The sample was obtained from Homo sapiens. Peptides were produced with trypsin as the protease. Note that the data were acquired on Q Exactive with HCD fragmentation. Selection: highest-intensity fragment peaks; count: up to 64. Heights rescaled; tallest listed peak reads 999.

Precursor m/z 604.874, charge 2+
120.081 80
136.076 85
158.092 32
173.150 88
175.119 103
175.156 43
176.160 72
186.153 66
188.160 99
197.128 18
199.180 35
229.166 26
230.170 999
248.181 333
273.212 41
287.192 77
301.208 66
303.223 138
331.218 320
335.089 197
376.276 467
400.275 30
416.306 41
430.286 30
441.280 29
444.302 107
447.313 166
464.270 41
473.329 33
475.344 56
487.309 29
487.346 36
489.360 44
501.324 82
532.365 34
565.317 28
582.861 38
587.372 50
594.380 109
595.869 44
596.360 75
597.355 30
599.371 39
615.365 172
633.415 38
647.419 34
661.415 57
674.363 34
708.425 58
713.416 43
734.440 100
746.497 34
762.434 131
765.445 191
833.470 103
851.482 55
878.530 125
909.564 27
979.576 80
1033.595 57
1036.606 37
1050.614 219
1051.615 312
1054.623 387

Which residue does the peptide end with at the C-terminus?
Lysine, K.

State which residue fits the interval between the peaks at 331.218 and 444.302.
They sit 113.084 apart, and that matches leucine or isoleucine (L/I) (residue mass 113.084).

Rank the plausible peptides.
[TMT6plex]-TLGNFAK[TMT6plex], probability 99%

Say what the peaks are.
120.081 immonium F; 230.170 intact tag; 303.223 a1+; 331.218 b1+; 376.276 y1+; 416.306 a2+; 430.286 y2-NH3+; 444.302 b2+; 447.313 y2+; 473.329 a3+; 501.324 b3+; 587.372 a4+; 594.380 y3+; 595.869 parent-H2O++; 596.360 parent-NH3++; 597.355 b4-H2O+; 615.365 b4+; 708.425 y4+; 734.440 a5+; 762.434 b5+; 765.445 y5+; 833.470 b6+; 878.530 y6+

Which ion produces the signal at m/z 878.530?
Peak at m/z 878.530, assigned y6+: the last 6 residues (LGNFAK), charge 1+.

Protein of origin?
Small ribosomal subunit protein uS5 (RPS2, P15880), residues 232 to 238.